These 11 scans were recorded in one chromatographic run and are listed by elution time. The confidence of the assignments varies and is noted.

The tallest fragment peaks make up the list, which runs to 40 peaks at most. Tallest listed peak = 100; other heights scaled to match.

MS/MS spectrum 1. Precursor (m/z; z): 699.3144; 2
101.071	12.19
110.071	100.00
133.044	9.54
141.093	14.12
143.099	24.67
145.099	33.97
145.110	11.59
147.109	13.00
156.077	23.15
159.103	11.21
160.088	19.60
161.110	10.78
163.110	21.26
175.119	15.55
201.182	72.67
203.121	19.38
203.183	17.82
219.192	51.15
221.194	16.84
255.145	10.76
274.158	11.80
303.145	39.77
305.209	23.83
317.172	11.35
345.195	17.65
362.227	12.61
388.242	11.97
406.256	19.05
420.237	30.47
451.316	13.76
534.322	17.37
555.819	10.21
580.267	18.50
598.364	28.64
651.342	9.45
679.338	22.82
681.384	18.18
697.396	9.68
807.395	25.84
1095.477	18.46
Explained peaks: y2 +HF 303.145 | b1 +[+304.2054]-D 420.237 | b2 +C[+57.0215] 580.267 | b3 +V 679.338 | b4 +Q 807.395 | b6 +C[+57.0215]Q 1095.477 | a3 651.342 | Q immonium 101.071 | H immonium 110.071 | C(cam) immonium 133.044 | cleaved tag 305.209
Rank 1: [+304.2054]-DC[+57.0215]VQC[+57.0215]QHF
Estimated confidence: very likely, 95%
Mods: an iTRAQ 8-plex tag on the N-terminus, carbamidomethylation on C2 and carbamidomethylation on C5
Elemental formula: C51[13C]7H88N17[15N]O18S2
Intensity explained: 35%
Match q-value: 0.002
Neutral mass: 1396.614 Da

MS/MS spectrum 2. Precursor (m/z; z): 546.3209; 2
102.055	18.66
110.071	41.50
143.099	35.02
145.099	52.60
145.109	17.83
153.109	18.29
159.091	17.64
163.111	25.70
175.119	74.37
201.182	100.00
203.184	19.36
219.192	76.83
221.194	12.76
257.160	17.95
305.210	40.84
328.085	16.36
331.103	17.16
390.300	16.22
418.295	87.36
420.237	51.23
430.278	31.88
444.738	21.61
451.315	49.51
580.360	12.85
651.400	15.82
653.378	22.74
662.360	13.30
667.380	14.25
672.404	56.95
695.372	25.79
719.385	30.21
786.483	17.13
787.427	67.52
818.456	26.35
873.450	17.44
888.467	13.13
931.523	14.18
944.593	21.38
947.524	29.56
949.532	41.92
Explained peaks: y1 +R 175.119 | y4 +GVV 430.278 | y6 +LE 672.404 | b1 +[+304.2054]-D 420.237 | b3 +LE 662.360 | b4 +G 719.385 | b5 +V 818.456 | y2-NH3 257.160 | E immonium 102.055 | cleaved tag 305.210
Rank 1: [+304.2054]-DLEGVVR
Estimated confidence: very likely, 95%
Mods: an iTRAQ 8-plex tag on the N-terminus
Elemental formula: C40[13C]7H82N13[15N]O15
Intensity explained: 28%
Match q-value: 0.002
Neutral mass: 1090.627 Da

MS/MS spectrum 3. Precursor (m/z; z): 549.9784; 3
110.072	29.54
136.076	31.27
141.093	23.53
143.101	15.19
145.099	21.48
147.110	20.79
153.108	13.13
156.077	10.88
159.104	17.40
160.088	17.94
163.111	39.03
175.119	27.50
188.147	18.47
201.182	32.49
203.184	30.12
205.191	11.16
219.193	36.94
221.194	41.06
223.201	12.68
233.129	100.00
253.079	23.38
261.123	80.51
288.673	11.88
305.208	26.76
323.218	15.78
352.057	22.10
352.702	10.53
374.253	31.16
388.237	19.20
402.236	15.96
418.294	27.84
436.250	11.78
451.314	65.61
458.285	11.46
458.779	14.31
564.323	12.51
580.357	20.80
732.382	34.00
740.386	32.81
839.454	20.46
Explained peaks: y1 +R 175.119 | y6 732.382 | b2(2+) +[+304.2054]-RD 288.673 | b3(2+) +Q 352.702 | b4(2+) +V 402.236 | b5(2+) +L 458.779 | b7(2+) +PN 564.323
Rank 1: [+304.2054]-RDQVLPNFAQR
Estimated confidence: likely, 65%
Neutral mass: 1646.913 Da

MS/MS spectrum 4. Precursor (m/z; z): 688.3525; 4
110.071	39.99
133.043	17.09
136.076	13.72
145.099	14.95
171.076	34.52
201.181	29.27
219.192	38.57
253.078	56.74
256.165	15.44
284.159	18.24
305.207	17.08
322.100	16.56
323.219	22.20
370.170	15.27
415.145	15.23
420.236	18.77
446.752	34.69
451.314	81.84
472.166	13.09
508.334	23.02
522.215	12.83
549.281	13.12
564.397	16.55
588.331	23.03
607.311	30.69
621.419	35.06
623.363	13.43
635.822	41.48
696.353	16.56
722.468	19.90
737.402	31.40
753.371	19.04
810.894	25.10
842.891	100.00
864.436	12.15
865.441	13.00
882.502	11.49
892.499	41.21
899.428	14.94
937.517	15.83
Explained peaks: y1 +K[+304.2054] 451.314 | y2 +I 564.397 | y3 +G 621.419 | y4 +T 722.468 | y5 +C[+57.0215] 882.502 | b7(2+) 607.311 | b8(2+) +G 635.822 | b12(2+) 842.891 | b13(2+) +L 899.428 | int PSDD 415.145 | C(cam) immonium 133.043 | Y immonium 136.076
Rank 1: [+304.2054]-RAEM[+15.9949]LYEGPSDDLAC[+57.0215]TGIK[+304.2054]
Estimated confidence: near certain, 99%
Mods: an iTRAQ 8-plex tag on the N-terminus, oxidation on M4, carbamidomethylation on C15 and an iTRAQ 8-plex tag on K19
Elemental formula: C103[13C]14H192N30[15N]2O39S2
Intensity explained: 38%
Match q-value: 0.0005
Neutral mass: 2749.381 Da

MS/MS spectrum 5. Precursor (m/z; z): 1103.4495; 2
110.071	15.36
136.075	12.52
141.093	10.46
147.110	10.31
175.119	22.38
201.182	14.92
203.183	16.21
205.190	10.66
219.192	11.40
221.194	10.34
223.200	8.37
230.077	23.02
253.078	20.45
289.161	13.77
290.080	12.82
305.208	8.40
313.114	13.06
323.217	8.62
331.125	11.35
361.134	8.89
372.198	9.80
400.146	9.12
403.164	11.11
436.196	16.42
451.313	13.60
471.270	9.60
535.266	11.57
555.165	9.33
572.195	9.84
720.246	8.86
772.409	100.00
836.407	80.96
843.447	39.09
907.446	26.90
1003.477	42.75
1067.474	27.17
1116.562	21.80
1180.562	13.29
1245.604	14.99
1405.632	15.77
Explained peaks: y1 +R 175.119 | y2 +N 289.161 | y3 +M[+15.9949] 436.196 | y4 +V 535.266 | y7 +PGF 836.407 | y8 +A 907.446 | y9 +C[+57.0215] 1067.474 | y10 +L 1180.562 | b2 +DN 230.077 | b3 +T 331.125 | y3-CH4SO 372.198 | y4-CH4SO 471.270 | y7-CH4SO 772.409 | y8-CH4SO 843.447 | y9-CH4SO 1003.477 | y10-CH4SO 1116.562 | y11-CH4SO 1245.604 | y12-CH4SO 1405.632 | b3-H2O 313.114 | b4-H2O 400.146 | b6-H2O 572.195 | b7-NH3 720.246 | int TSGD 361.134 | int C[+57.0215]EL 403.164
Rank 1: DNTSGDFC[+57.0215]ELC[+57.0215]APGFVM[+15.9949]NR
Estimated confidence: near certain, 98%
Mods: carbamidomethylation on C8, carbamidomethylation on C11 and oxidation on M17
Elemental formula: C90H136N26O33S3
Intensity explained: 74%
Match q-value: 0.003
Neutral mass: 2204.884 Da

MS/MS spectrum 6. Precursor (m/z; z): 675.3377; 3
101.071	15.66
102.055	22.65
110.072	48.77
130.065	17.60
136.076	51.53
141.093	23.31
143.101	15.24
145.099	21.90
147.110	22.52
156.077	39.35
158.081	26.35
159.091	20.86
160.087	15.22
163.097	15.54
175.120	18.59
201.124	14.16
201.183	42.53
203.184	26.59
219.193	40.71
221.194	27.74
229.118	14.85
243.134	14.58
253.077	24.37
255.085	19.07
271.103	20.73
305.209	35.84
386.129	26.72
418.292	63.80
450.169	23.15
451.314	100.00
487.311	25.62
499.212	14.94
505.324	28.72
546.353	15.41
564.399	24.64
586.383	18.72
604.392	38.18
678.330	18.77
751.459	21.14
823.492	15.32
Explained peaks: y1 +H 156.077 | y2 +D 271.103 | y3 +D 386.129 | y4 +I 499.212 | b1 +[+304.2054]-L 418.292 | b2 +S 505.324 | b3 +V 604.392 | b4 +F 751.459 | b2-H2O 487.311 | b3-H2O 586.383 | Q immonium 101.071 | E immonium 102.055 | H immonium 110.072 | cleaved tag 305.209
Rank 1: [+304.2054]-LSVFEQNQQFIDDH
Estimated confidence: near certain, 99%
Mods: an iTRAQ 8-plex tag on the N-terminus
Elemental formula: C83[13C]7H134N23[15N]O29
Intensity explained: 39%
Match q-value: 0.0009
Neutral mass: 2022.991 Da

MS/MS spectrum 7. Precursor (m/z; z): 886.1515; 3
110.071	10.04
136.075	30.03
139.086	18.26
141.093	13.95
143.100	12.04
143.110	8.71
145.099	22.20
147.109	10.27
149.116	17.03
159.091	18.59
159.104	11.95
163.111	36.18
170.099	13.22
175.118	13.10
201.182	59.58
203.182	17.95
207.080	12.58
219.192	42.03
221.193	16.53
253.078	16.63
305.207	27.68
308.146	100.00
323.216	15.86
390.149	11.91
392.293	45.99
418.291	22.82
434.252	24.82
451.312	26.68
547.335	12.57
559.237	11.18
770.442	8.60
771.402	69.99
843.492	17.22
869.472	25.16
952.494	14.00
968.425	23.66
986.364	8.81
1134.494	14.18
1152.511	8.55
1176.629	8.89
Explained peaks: y1 +K[+304.2054] 451.312 | b1 +[+304.2054]-E 434.252 | b2 +L 547.335 | b5 +FEE 952.494 | Y immonium 136.075
Rank 1: [+304.2054]-ELFEEIVDDK[+304.2054]ESYK[+304.2054]
Estimated confidence: toss-up, 45%
Neutral mass: 2655.433 Da

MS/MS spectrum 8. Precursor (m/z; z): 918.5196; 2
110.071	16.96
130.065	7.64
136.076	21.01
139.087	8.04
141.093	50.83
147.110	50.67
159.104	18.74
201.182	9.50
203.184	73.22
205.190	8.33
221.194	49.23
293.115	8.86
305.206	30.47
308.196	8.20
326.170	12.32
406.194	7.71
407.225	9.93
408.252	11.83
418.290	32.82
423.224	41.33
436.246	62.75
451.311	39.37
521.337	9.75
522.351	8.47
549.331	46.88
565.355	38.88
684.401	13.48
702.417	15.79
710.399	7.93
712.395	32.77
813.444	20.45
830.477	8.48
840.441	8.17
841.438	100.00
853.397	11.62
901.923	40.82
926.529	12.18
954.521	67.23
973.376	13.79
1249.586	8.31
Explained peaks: y1 +K[+304.2054] 451.311 | y2 +A 522.351 | b1 +[+304.2054]-L 418.290 | Y immonium 136.076
Rank 1: [+304.2054]-LYDTVFEAAAK[+304.2054]
Estimated confidence: long shot, 25%
Neutral mass: 1835.025 Da

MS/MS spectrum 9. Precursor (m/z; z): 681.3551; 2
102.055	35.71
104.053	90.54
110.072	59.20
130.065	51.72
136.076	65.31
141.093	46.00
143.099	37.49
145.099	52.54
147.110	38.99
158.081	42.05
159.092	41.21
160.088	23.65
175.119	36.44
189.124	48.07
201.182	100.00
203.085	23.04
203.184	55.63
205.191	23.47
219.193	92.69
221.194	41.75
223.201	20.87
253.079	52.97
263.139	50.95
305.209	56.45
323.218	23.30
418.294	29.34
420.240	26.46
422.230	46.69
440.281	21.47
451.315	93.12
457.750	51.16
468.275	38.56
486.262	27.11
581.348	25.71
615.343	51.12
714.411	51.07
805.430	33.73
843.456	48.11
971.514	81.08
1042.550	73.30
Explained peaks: y2 +AV 189.124 | b1 +[+304.2054]-Y 468.275 | b2 +F 615.343 | b3 +V 714.411 | b4 +E 843.456 | b6 +AG 971.514 | b7 +A 1042.550 | a1 440.281 | E immonium 102.055 | M immonium 104.053 | Y immonium 136.076
Rank 1: [+304.2054]-YFVEAGAMAV
Estimated confidence: near certain, 99%
Mods: an iTRAQ 8-plex tag on the N-terminus
Elemental formula: C56[13C]7H96N13[15N]O17S
Intensity explained: 32%
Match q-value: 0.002
Neutral mass: 1360.696 Da

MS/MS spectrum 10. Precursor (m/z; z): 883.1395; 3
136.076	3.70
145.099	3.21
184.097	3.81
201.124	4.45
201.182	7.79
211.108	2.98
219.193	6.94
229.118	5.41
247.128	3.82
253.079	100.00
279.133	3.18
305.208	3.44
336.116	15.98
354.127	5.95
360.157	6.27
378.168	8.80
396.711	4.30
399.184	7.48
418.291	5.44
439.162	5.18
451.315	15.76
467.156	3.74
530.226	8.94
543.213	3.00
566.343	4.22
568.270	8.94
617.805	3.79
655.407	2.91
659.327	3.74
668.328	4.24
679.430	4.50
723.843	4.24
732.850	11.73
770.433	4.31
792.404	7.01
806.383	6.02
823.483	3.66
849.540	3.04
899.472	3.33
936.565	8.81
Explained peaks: y1 +K[+304.2054] 451.315 | y2 +D 566.343 | y3 +L 679.430 | y5 +GI 849.540 | y6 +S 936.565 | b4(2+) 396.711 | b7(2+) +PMD 568.270 | b8(2+) +V 617.805 | b9(2+) +T 668.328 | b10(2+) +E 732.850 | b11(2+) +F 806.383 | b9-H2O(2+) 659.327 | b10-H2O(2+) 723.843 | int TEF-H2O 360.157 | int TEF 378.168
Rank 1: [+304.2054]-SREDPMDVTEFVSGILDK[+304.2054] selected as M+1
Estimated confidence: near certain, 99%
Mods: an iTRAQ 8-plex tag on the N-terminus and an iTRAQ 8-plex tag on K18
Elemental formula: C101[13C]14H188N28[15N]2O38S
Intensity explained: 30%
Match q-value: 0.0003
Neutral mass: 2646.397 Da (M+1 peak)

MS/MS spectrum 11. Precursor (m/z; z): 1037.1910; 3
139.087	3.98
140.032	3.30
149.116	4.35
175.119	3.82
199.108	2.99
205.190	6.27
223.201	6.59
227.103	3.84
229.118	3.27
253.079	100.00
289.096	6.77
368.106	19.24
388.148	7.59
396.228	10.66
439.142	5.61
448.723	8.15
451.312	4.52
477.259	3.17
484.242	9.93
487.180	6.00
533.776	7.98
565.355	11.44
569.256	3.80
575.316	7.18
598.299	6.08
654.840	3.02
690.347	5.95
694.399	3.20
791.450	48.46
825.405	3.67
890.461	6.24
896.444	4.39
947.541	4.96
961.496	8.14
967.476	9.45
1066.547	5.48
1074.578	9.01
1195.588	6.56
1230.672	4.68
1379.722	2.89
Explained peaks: y1 +R 175.119 | y5 575.316 | y6 +D 690.347 | y8 +TV 890.461 | y9 +A 961.496 | y10 +L 1074.578 | y12 +GV 1230.672 | b2 +[+304.2054]-GD 477.259 | b5 +YGQ 825.405 | b6 +A 896.444 | b7 +A 967.476 | b8 +V 1066.547 | b9 +E 1195.588 | b11 +LA 1379.722
Rank 1: [+304.2054]-GDYGQAAVELAAEGQN[+0.9840]GVLATVDATVER
Estimated confidence: likely, 75%
Not ruled out: [+304.2054]-GDYGQAAVELAAEGQNGVLATVDATVER selected as M+1 (long shot, 10%)
Either deamidation, or the instrument picked a heavier isotope.
Neutral mass: 3108.551 Da

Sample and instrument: organism=Penaeus vannamei. Conditions of this sample: material: hepatopancreas; treatment: white spot syndrome virus infection; time: 12 h post infection. Proteolytic enzyme: trypsin. MS instrument: Q Exactive HF.